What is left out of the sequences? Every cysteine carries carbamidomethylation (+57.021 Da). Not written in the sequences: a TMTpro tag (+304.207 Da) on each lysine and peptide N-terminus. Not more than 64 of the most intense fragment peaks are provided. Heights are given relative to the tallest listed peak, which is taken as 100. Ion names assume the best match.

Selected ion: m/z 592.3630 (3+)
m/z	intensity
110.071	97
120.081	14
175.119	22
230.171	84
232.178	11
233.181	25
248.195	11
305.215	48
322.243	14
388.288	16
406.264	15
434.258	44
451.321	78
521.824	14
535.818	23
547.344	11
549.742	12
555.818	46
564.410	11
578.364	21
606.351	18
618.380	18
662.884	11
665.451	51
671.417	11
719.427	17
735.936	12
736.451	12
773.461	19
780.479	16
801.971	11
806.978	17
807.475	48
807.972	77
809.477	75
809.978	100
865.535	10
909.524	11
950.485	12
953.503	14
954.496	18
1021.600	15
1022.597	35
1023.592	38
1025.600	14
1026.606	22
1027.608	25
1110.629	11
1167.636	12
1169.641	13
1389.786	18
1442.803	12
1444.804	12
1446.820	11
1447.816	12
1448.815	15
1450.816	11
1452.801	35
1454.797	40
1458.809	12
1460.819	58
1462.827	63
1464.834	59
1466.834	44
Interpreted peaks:
* 305.215 = whole tag
* 406.264 = a1
* 434.258 = b1
* 451.321 = y1
* 555.818 = b4^2+
* 564.410 = y2
* 606.351 = b5^2+
* 662.884 = b6^2+
* 665.451 = y3
* 671.417 = y6^2+
* 780.479 = y4
* 909.524 = y5
* 1110.629 = b4
Peptide candidates:
1. EKEDTIK	99%
Monoisotopic mass: 1774.0658 Da | Measured neutral mass: 1774.067 Da | Stretches of unproven order: none

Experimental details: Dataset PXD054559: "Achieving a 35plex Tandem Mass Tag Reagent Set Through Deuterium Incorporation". The biological source of the sample is Homo sapiens. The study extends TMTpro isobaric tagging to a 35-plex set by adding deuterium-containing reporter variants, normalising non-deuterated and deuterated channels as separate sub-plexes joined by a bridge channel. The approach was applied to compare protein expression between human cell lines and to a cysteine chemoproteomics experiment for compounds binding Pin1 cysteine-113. Sample conditions: material: cells. Digestion: trypsin. The experiment used HCD for fragmentation.